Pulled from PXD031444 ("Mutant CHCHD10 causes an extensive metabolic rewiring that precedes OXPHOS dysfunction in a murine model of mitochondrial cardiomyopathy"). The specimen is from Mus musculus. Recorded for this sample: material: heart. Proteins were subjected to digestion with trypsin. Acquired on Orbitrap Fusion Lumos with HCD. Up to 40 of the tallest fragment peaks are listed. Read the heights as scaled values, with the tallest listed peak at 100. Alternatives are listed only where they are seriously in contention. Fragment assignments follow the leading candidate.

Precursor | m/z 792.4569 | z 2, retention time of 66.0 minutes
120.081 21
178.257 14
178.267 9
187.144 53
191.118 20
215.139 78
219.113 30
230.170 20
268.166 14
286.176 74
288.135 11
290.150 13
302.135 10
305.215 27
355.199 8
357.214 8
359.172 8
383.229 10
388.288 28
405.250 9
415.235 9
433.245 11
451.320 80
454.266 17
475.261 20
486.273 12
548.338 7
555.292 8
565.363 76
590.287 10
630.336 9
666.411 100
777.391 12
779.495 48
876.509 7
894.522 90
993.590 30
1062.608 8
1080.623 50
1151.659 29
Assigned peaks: y1+ at 451.320; y2+ at 565.363; y3+ at 666.411; y4+ at 779.495; y5+ at 894.522; y6+ at 993.590; y7+ at 1080.623; y8+ at 1151.659; b2+ at 215.139; b3+ at 286.176; b4+ at 433.245; y2-NH3+ at 548.338; y5-H2O+ at 876.509; y7-H2O+ at 1062.608; b3-H2O+ at 268.166; b4-H2O+ at 415.235; b5-H2O+ at 486.273; a2+ at 187.144; a4+ at 405.250; int AF-CO at 191.118; int AF at 219.113; int AFA at 290.150; int SVD at 302.135; F immonium at 120.081; tag ion at 305.215
Interpretation: TLAFASVDLTNK[TMTpro] [confident]
Modified residues: a TMTpro tag on K12
Elemental formula: C65[13C]7H119N15[15N]2O22
Error: +6.4 ppm
Bond coverage: 10 of 11
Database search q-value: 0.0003
Neutral mass: 1582.899 Da